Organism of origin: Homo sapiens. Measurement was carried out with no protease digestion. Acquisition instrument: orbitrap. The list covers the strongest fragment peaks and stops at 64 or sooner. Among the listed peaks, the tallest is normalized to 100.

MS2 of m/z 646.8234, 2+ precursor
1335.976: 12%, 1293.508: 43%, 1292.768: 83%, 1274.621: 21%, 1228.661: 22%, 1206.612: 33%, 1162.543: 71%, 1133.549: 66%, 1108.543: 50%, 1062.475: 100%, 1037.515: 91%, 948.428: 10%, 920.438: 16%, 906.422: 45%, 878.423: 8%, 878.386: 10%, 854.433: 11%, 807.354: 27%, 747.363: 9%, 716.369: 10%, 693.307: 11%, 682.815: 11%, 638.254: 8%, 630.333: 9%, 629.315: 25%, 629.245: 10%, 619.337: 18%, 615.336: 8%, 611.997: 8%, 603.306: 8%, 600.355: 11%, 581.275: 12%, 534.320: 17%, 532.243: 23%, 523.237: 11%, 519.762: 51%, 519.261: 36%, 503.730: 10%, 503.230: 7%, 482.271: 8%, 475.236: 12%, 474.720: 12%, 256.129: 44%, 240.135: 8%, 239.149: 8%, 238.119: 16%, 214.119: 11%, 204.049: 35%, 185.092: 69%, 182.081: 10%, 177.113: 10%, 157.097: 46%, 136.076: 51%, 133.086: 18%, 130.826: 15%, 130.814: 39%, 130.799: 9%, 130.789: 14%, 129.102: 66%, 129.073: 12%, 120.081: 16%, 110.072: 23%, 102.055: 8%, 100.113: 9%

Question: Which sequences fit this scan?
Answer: SPAPSHAYHGGVL
Probability correct: 99%

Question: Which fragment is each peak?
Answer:
y5: 482.271
y7: 716.369
y10: 1037.515
y10^2: 519.261
y11: 1108.543
y12^2: 603.306
b2: 185.092
b3: 256.129
b9: 948.428
b9^2: 474.720
b10^2: 503.230
b11: 1062.475
b12^2: 581.275
b3-H2O: 238.119
a2: 157.097
a9: 920.438
int GGV: 214.119
int PSHAYH: 693.307
imm H: 110.072
imm Y: 136.076

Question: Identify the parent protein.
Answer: Anoctamin-1 (ANO1, Q5XXA6), residues 974 to 986.

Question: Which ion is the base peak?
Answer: m/z 1062.475 is b11: the first 11 residues (SPAPSHAYHGG), charge 1+.

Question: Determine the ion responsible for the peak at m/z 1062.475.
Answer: Assignment for m/z 1062.475: b11, i.e. the first 11 residues (SPAPSHAYHGG), charge 1+.

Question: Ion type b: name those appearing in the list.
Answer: b2, b3, b9, b10, b11 and b12.